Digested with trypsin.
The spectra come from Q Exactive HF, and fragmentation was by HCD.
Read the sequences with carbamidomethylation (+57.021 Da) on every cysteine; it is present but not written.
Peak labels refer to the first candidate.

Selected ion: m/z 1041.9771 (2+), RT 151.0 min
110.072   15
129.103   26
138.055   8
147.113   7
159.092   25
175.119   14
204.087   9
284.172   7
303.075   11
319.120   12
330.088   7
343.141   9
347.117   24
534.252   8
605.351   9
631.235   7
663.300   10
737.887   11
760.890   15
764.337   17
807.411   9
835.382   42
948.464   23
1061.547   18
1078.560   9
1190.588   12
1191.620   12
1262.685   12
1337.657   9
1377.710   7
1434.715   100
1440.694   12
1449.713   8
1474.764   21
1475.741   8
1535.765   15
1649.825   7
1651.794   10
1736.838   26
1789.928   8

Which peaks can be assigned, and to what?
175.119: y1
534.252: y4
663.300: y5
764.337: y6
835.382: y7
948.464: y8
1061.547: y9
1190.588: y10
1337.657: y11
1434.715: y12
1535.765: y13
1649.825: y14
1736.838: y15
347.117: b2
631.235: b5-H2O
319.120: a2
159.092: immonium W

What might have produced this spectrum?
{"WCSNTPFELIATEETER": 0.99}

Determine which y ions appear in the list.
y1, y4, y5, y6, y7, y8, y9, y10, y11, y12, y13, y14 and y15.

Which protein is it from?
Maturin (MTURN, Q8N3F0), residues 13 to 29.

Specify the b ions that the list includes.
b2.

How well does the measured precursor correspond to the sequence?
Against the calculated m/z of 1041.9755, the error is +1.5 ppm.